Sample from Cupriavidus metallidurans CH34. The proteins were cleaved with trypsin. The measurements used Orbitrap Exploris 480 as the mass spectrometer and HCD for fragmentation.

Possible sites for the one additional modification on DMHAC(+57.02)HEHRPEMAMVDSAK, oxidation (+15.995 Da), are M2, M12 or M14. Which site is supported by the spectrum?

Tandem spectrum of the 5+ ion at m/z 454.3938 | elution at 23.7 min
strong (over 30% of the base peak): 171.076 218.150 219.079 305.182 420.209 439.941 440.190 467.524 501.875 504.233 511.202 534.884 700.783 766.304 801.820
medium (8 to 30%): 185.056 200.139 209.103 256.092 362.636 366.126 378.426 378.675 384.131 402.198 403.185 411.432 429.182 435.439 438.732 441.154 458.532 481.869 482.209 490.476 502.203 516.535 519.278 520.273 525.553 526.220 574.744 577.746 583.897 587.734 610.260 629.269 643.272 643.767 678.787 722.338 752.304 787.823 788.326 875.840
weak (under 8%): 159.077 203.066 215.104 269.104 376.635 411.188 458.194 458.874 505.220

M14 is the modified position, so the peptide reads DMHAC(+57.02)HEHRPEMAM(+15.99)VDSAK. A fit to b13+++ at 534.884, b12++ at 766.304 and b13++ at 801.820 is obtained with M14 and not with M12. There is a fit between b11+++ at 467.524, b13+++ at 534.884 and b12++ at 766.304 and M14, and none between b11+++ at 467.524, b13+++ at 534.884 and b12++ at 766.304 and M2.

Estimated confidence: 0.99
Peak annotations:
- y2, 218.15
- y3, 305.18
- y4, 420.21
- y5, 519.28
- b3, 384.13
- b6++, 376.64
- b7++, 441.15
- b9++, 587.73
- b11++, 700.78
- b11+++, 467.52
- b12++, 766.30
- b12+++, 511.20
- b13++, 801.82
- b13+++, 534.88
- b14+++, 583.90
- y2-H2O, 200.14
- y4-H2O, 402.20
- y4-NH3, 403.19
- b3-H2O, 366.13
- a2, 219.08
- int SA, 159.08
- int DS-H2O, 185.06
- int DS, 203.07
- int HA, 209.10
- int VD, 215.10
- int MH, 269.10
- int PEMA, 429.18